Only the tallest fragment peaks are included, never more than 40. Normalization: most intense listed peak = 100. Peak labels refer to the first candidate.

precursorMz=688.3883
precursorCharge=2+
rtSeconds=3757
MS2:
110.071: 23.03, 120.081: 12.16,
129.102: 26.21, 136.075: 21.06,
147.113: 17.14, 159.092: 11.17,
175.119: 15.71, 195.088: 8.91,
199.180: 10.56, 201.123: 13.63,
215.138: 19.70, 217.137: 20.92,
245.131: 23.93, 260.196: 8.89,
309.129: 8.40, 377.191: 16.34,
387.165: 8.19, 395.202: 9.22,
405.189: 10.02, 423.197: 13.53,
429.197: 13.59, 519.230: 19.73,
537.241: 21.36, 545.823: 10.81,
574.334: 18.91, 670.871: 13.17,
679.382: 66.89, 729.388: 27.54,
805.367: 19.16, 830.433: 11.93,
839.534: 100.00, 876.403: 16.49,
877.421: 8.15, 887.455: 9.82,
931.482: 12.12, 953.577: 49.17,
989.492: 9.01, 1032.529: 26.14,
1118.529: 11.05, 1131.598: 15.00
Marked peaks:
* 110.071 = H immonium
* 175.119 = y1
* 195.088 = int GH
* 201.123 = a2
* 309.129 = int GHN
* 395.202 = a4
* 405.189 = b4-H2O
* 423.197 = b4
* 519.230 = b5-H2O
* 537.241 = b5
* 545.823 = y9(2+)
* 574.334 = y10(2+)
* 679.382 = prec-H2O(2+)
* 839.534 = y7
* 953.577 = y8
What it could be:
  EVGHNPVLLLER, probability 90%
Chemical formula: C61H102N18O18 | Precursor mass error: +0.1 ppm | Matched intensity: 50% | Bonds covered: 5 of 11 | Neutral mass: 1374.762 Da
Probable second peptide in the scan: MLVTTTPTIEGGR/2 at m/z 688.37, with b2 245.131, y7 729.388, y8 830.433, y9 931.482, y10 1032.529, y11 1131.598

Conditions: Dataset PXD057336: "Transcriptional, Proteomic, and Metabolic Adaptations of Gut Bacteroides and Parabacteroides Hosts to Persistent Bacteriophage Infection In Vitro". Digestion enzyme: trypsin. Which instrument and fragmentation? Orbitrap Exploris 480 and HCD.